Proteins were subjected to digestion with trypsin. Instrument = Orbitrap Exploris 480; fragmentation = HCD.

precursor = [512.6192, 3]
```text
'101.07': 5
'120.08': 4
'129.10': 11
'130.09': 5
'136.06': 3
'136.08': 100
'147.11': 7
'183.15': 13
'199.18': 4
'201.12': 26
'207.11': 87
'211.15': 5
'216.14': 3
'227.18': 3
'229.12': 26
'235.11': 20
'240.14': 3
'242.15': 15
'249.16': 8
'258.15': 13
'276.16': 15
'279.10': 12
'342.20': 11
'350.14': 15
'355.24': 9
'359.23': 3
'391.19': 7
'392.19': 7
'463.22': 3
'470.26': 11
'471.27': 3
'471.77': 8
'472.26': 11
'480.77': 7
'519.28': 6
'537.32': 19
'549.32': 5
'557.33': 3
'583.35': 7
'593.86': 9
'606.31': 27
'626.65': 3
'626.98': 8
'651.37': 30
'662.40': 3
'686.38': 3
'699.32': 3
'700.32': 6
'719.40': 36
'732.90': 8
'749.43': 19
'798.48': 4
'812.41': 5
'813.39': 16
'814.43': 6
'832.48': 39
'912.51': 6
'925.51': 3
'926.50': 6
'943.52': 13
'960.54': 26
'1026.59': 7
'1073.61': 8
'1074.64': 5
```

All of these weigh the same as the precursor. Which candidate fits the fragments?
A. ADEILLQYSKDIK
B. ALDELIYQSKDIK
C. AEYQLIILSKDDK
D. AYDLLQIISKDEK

D, that is, AYDLLQIISKDEK.

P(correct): 0.99
Ions assigned: 101.07: imm Q; 129.10: y1-H2O+; 130.09: y1-NH3+; 136.08: imm Y; 147.11: y1+; 199.18: LL-CO internal; 201.12: IS internal; 207.11: a2+; 216.14: SK internal; 227.18: LL internal; 229.12: DL internal; 235.11: b2+; 242.15: LQ internal; 258.15: y2-H2O+; 276.16: y2+; 279.10: YD internal; 342.20: DLL internal; 350.14: b3+; 355.24: LLQ internal; 391.19: y3+; 392.19: YDL internal; 463.22: b4+; 471.77: y8-H2O++; 472.26: y8-NH3++; 480.77: y8++; 519.28: y4+; 537.32: y9++; 593.86: y10++; 606.31: y5+; 651.37: y11++; 719.40: y6+; 732.90: y12++; 832.48: y7+; 960.54: y8+